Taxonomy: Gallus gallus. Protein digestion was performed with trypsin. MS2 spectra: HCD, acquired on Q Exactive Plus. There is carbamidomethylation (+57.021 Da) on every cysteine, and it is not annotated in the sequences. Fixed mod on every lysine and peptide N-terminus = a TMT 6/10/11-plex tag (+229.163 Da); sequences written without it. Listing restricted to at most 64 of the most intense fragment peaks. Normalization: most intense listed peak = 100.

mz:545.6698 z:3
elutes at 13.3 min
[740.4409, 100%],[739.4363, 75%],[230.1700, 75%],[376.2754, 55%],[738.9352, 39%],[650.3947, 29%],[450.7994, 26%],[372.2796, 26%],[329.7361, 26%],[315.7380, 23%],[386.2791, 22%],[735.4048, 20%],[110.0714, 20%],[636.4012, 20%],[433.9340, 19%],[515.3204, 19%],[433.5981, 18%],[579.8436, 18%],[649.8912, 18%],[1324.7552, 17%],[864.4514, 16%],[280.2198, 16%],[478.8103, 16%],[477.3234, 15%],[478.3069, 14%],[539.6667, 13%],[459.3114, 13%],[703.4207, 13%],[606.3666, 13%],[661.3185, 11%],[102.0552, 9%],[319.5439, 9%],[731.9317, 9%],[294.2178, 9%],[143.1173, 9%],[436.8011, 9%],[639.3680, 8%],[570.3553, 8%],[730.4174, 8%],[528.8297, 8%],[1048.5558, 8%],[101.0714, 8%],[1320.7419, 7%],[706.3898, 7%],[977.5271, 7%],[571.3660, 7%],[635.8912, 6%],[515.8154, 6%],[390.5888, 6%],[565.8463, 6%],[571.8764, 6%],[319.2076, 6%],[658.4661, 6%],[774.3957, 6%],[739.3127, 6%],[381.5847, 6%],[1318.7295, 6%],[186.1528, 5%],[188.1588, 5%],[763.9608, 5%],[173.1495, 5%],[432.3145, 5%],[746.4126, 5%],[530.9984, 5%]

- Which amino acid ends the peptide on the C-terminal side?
  Lysine, i.e. K.

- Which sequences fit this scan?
  KAIEEETK
Chance of being right: 0.99
Other candidates: -

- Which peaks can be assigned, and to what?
  376.2754 (y1), 477.3234 (y2), 606.3666 (y3), 735.4048 (y4), 864.4514 (y5), 977.5271 (y6), 294.2178 (b1++), 658.4661 (b2), 329.7361 (b2++), 386.2791 (b3++), 450.7994 (b4++), 515.3204 (b5++), 579.8436 (b6++), 459.3114 (y2-H2O), 539.6667 (precursor-H2O+++), 102.0552 (E immonium), 230.1700 (tag ion)

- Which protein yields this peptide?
  Myosin, heavy chain 10, non-muscle (MYH10, A0A8V1AJQ0), residues 1213 to 1220; number of other genes with the same peptide: 3.

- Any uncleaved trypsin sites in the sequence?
  1, namely after K1.

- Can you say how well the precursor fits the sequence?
  By calculation the m/z is 545.6693, which means an error of +1.0 ppm.

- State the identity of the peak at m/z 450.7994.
  Assignment for m/z 450.7994: b4++, i.e. the first 4 residues (KAIE), charge 2+.